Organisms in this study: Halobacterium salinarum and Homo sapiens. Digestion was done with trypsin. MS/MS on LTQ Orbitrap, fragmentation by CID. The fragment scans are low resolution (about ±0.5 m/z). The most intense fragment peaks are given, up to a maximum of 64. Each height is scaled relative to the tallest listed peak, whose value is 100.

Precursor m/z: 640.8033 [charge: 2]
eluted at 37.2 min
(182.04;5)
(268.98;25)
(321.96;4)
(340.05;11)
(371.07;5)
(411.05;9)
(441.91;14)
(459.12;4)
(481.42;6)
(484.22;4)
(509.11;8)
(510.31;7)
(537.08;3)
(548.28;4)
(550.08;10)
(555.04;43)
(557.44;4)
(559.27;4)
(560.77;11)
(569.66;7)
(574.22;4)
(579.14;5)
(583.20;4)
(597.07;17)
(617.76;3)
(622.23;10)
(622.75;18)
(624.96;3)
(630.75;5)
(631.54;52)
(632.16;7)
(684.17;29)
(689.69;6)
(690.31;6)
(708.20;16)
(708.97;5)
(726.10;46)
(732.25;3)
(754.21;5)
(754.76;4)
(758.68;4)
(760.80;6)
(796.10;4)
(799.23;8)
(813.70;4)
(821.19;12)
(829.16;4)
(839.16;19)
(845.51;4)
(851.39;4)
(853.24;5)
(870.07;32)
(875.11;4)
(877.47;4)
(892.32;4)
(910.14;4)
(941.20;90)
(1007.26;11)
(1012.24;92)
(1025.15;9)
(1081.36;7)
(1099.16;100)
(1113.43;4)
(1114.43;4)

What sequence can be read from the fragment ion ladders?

The precursor ion (m/z 640.8033, charge 2+) has a neutral mass of 1279.592 Da.

The y ladder begins at 19.018 (water plus a proton) and is read from the C-terminus:
y1 182.04: +163.02 = Y
y2 268.98: +86.94 = S
y3 340.05: +71.07 = A
y4 411.05: +71.00 = A
y(n) 597.07: +186.02 = a gap consistent with W, or A + D, or E + G, or S + V
y(n) 726.10: +129.03 = E
y(n) 839.16: +113.06 = L/I
y(n) 910.14: +70.98 = A
y(n) 1025.15: +115.01 = D
End of the y ladder to MH+: 255.45 = a gap consistent with R + V

The b series is read from the N-terminus and starts from a proton (1.007):
b(n) 371.07: +370.06 = residues left unassigned
b(n) 441.91: +70.84 = A
b(n) 555.04: +113.13 = L/I
b(n) 684.17: +129.13 = E
b(n) 799.23: +115.06 = D
b(n) 870.07: +70.84 = A
b(n) 941.20: +71.13 = A
b(n) 1012.24: +71.04 = A
b(n) 1099.16: +86.92 = S
Beyond the last b ion, up to the whole peptide (MH+, less water): 163.43 = Y

Together the steps give [255.45 Da]DALEDAAASY, with each open stretch written as its mass. L is written for L/I.

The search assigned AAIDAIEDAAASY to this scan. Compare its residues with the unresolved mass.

255.45 = AAI (calculated 255.158)
Calculated mass 1279.593 Da; observed 1279.592 Da.

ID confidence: secure
Identified fragments: 182.04 y1+; 268.98 y2+; 321.96 y3-H2O+; 340.05 y3+; 371.07 b4+; 411.05 y4+; 441.91 b5+; 537.08 b6-H2O+; 555.04 b6+; 579.14 y6-H2O+; 597.07 y6+; 631.54 parent-H2O++; 684.17 b7+; 708.20 y7-H2O+; 726.10 y7+; 799.23 b8+; 821.19 y8-H2O+; 839.16 y8+; 870.07 b9+; 892.32 y9-H2O+; 910.14 y9+; 941.20 b10+; 1007.26 y10-H2O+; 1012.24 b11+; 1025.15 y10+; 1081.36 b12-H2O+; 1099.16 b12+